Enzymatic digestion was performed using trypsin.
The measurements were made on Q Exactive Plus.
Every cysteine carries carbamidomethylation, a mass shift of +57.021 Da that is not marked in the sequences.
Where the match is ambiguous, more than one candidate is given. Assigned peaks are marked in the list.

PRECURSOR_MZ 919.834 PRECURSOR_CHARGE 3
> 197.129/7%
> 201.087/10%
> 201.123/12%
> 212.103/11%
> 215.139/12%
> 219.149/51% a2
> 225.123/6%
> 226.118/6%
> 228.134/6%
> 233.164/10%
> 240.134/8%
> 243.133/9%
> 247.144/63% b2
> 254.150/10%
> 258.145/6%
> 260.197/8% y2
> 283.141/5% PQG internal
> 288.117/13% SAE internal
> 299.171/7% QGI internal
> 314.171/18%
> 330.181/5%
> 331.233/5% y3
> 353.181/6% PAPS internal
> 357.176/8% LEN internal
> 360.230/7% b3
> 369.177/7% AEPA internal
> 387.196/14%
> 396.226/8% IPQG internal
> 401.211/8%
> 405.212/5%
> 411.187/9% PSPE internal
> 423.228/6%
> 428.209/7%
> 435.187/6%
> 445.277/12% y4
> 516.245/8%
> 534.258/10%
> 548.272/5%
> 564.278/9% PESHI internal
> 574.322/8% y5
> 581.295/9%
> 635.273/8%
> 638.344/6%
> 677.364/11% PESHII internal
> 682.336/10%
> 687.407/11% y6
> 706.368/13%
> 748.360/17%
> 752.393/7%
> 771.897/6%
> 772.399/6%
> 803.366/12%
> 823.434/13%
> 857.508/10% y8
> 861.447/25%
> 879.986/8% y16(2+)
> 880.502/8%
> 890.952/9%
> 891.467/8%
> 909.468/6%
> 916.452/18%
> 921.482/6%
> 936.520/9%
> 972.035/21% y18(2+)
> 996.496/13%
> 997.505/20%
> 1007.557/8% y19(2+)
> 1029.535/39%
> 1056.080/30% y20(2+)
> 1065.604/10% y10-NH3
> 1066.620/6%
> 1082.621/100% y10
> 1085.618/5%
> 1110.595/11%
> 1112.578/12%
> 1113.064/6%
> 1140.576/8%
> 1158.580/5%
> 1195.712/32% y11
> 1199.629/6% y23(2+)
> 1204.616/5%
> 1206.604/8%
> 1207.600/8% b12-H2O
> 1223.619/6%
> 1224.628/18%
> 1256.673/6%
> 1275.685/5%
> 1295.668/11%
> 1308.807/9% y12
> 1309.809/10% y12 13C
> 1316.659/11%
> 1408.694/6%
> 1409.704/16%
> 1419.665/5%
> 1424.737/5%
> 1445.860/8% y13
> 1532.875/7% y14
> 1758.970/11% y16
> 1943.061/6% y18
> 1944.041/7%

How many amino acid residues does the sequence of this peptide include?
A total of 26 residues.

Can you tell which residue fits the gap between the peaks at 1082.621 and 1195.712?
With a residue mass of 113.084, leucine or isoleucine (L/I) matches the gap of 113.091.

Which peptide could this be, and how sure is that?
VFISAEPAPSPESHIIPQGILENAIK
Assignment confidence: very high, 99%

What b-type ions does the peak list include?
b2 and b3.

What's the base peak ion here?
The signal at m/z 1082.621 corresponds to y10, namely the last 10 residues (PQGILENAIK), charge 1+.

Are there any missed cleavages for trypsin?
Zero.